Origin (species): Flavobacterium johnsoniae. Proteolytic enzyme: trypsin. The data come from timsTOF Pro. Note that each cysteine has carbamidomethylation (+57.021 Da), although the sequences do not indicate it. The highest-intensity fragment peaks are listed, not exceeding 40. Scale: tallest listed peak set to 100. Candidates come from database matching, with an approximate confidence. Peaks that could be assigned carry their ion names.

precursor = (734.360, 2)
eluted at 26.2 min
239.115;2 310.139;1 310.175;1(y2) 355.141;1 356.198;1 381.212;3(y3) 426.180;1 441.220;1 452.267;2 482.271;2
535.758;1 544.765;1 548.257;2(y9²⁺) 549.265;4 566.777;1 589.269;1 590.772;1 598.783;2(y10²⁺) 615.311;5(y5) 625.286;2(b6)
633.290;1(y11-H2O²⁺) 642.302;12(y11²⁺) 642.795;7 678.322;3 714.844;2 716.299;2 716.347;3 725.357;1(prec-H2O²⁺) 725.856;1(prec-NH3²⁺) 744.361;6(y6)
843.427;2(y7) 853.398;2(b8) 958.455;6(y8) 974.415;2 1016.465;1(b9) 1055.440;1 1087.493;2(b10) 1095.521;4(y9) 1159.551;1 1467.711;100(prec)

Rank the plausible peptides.
LASTHDVEYAAYK (almost certain, 99%)